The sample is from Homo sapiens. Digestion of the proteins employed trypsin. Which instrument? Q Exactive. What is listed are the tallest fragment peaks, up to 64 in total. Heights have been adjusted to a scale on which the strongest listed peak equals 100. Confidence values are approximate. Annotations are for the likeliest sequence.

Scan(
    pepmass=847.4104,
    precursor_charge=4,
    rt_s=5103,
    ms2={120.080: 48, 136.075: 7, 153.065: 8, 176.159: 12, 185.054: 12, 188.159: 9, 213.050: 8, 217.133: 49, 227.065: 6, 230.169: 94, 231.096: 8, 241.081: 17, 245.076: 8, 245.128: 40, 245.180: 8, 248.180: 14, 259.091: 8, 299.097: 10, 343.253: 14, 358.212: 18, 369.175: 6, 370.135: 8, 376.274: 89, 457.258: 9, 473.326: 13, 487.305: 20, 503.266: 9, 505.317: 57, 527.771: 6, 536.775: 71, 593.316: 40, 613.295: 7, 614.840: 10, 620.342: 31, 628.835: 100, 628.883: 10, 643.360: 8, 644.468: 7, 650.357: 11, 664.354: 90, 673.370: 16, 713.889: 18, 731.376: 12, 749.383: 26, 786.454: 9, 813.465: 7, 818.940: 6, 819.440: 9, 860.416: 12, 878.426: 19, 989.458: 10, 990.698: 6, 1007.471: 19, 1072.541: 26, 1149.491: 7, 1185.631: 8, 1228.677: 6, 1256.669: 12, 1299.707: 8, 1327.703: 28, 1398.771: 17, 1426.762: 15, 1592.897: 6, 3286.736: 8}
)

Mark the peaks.
ion	m/z
imm F	120.08
internal PF-28	217.13
internal ED-18	227.07
whole tag	230.17
internal EE-28	231.10
internal EE-18	241.08
internal ED	245.08
internal PF	245.13
internal EE	259.09
b1	343.25
internal PFL	358.21
y1	376.27
y2-18	487.31
y2	505.32
b7-18(2+)	527.77
b7(2+)	536.78
b8(2+)	593.32
y3	620.34
b9(2+)	628.84
b10(2+)	664.35
b11(2+)	713.89
y4-18	731.38
y4	749.38
y5-18	860.42
y5	878.43
y6-18	989.46
y6	1007.47
b7	1072.54
b8	1185.63
a9	1228.68
b9	1256.67
a10	1299.71
b10	1327.70
a11	1398.77
b11	1426.76

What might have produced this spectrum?
1. [+229.1629]-IRAEEEDLAAVPFLAS[+79.9663]DNEEEEDEK[+229.1629] (highly likely, 90%)